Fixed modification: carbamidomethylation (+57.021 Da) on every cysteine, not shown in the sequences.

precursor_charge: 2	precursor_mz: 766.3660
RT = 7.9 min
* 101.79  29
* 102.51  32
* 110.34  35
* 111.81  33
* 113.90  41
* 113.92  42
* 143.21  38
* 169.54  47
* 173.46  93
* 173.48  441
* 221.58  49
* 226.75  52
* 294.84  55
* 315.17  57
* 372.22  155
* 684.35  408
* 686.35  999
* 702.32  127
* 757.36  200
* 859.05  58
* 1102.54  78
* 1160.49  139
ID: KADDESEEQKPQK
Match confidence: good, 90%
Not ruled out: none in contention
PTMs: none
Molecular formula: C62H102N18O27
Calculated mass: 1530.7162 Da
Precursor error: +0.8 ppm
Intensity explained: 24%
Bond coverage: 4 of 12
Source protein: RRM domain-containing protein (gar2, B6JV57)
Neutral mass: 1530.717 Da
What each peak is: b3 315.17 | y3 372.22 | y12(2+) 702.32 | prec-H2O(2+) 757.36 | y9 1102.54 | b10 1160.49

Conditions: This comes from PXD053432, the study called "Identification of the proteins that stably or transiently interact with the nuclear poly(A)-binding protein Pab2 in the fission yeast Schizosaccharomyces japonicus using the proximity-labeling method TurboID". Organism(s): Schizosaccharomyces japonicus. Conditions of this sample: material: vegetative cells; genotype: parental strain (untagged); treatment: no bait (parental control); extract: streptavidin enrichment of biotinylated proteins. The protease here was trypsin. For these measurements the instrument was Orbitrap Fusion and fragmentation was done by HCD.